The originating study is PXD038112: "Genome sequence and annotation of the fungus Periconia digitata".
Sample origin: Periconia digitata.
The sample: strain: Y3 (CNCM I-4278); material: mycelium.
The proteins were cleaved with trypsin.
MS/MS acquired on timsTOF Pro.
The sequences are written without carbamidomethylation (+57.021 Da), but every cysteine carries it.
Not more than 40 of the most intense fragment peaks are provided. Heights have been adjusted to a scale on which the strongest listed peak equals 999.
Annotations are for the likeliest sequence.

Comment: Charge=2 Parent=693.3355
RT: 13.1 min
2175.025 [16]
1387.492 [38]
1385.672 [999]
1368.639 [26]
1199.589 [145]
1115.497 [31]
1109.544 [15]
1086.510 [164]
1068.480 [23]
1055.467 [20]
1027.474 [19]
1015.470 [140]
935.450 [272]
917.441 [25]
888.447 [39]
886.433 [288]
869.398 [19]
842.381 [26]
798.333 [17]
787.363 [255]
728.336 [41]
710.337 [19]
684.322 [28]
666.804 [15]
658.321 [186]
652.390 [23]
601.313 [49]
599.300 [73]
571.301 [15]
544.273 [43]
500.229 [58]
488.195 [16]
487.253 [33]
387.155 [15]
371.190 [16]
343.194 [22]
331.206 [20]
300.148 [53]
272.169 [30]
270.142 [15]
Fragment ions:
272.169 → y2
300.148 → b3
343.194 → a4
371.190 → b4
487.253 → y4
500.229 → b5
544.273 → y5
571.301 → a6
599.300 → b6
658.321 → y6
684.322 → parent-18^2
710.337 → b7-18
728.336 → b7
787.363 → y7
842.381 → b8
869.398 → y8-17
886.433 → y8
1015.470 → y9
1068.480 → y10-18
1086.510 → y10
1199.589 → y11
Match: GEIAEVENGSQPR
Confidence: 0.99
Mods: none
Precursor mass error: -1.3 ppm
Explained intensity: 50%
Backbone bonds with an ion: 9 of 12
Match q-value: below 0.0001
Protein: Glycine cleavage system P protein (PDIGIT_LOCUS13125, A0A9W4UR72)
Protein positions: 983-995
Species: Periconia digitata
Observed mass: 1384.656 Da
Stretches of unproven order: G1-E2, S10-Q11, P12-R13